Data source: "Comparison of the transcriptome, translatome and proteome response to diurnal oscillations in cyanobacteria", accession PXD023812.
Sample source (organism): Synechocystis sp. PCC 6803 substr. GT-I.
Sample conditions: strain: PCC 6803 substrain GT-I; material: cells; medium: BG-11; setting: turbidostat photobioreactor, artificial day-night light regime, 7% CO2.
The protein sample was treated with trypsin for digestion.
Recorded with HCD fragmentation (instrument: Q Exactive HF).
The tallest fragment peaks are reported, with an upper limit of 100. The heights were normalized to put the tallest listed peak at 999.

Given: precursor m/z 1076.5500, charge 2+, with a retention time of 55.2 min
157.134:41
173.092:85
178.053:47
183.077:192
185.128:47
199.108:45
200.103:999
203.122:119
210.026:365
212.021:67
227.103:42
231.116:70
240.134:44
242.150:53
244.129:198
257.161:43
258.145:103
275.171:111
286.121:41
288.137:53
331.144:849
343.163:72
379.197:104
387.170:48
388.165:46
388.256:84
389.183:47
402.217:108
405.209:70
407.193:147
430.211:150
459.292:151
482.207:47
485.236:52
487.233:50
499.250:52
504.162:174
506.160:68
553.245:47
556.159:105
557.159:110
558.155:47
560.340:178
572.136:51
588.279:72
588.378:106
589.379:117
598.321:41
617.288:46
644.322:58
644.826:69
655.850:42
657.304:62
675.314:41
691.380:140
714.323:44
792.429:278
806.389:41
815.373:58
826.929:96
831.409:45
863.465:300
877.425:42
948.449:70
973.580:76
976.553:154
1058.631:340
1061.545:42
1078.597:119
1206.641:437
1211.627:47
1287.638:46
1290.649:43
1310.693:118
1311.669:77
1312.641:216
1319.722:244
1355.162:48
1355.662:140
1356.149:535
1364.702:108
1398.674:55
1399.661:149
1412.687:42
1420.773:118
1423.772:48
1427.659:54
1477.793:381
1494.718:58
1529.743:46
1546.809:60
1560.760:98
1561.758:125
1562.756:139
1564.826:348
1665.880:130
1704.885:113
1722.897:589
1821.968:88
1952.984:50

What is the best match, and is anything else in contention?
AQMVGTSGTIETLATMTALQK
Reliability: 0.99
Other possibilities: none close

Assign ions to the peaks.
157.134 = int. LA-CO | 173.092 = int. AT | 183.077 = b2-NH3 | 185.128 = int. LA | 200.103 = b2 | 203.122 = int. MV-CO | 231.116 = int. MV | 242.150 = int. LQ | 257.161 = y2-H2O | 258.145 = y2-NH3 | 275.171 = y2 | 288.137 = int. MVG | 331.144 = b3 | 388.256 = y3 | 389.183 = int. MVGT | 402.217 = a4 | 430.211 = b4 | 459.292 = y4 | 487.233 = b5 | 560.340 = y5 | 588.279 = b6 | 657.304 = b7-H2O | 675.314 = b7 | 691.380 = y6 | 714.323 = b8-H2O | 792.429 = y7 | 815.373 = b9-H2O | 863.465 = y8 | 976.553 = y9 | 1206.641 = y11 | 1319.722 = y12 | 1420.773 = y13 | 1477.793 = y14 | 1546.809 = y15-H2O | 1564.826 = y15 | 1665.880 = y16 | 1704.885 = y17-H2O | 1722.897 = y17 | 1821.968 = y18